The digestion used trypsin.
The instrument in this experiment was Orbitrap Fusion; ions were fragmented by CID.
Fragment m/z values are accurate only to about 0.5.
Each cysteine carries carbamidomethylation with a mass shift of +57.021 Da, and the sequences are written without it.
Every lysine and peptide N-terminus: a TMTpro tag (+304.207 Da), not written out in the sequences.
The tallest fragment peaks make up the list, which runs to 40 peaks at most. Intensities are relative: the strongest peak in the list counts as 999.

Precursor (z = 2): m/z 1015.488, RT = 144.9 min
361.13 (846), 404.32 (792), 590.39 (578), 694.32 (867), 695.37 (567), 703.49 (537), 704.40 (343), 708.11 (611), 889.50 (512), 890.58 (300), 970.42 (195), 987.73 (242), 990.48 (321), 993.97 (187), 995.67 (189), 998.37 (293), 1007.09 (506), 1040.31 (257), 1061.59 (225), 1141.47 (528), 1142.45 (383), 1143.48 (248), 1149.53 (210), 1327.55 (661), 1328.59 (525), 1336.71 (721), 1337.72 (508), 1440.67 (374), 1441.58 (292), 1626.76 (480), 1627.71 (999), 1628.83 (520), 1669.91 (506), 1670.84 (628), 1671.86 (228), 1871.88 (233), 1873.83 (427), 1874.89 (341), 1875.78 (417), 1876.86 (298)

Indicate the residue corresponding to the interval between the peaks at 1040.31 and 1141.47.
Here the gap is 101.16, a match for threonine (T) with its residue mass of 101.05.

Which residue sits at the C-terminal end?
R (arginine).

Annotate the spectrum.
361.13 [y3]; 694.32 [y6]; 1040.31 [y9]; 1141.47 [y10]; 1327.55 [y11]; 1440.67 [y12]; 1626.76 [y13]; 404.32 [b1]; 590.39 [b2]; 703.49 [b3]; 889.50 [b4]; 990.48 [b5]; 1061.59 [b6]; 1336.71 [b8]; 1669.91 [b11]; 890.58 [b4 isotope]; 1142.45 [y10 isotope]; 1328.59 [y11 isotope]; 1337.72 [b8 isotope]; 1441.58 [y12 isotope]; 1670.84 [b11 isotope]

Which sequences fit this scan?
1. VWLWTACDFADGER	0.99

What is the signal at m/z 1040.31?
Peak m/z 1040.31 -> y9: the last 9 residues (ACDFADGER), charge 1+.

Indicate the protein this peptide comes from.
E3 SUMO-protein ligase RanBP2 (RANBP2, P49792), residues 2401 to 2414.

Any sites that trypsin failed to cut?
No missed cleavages.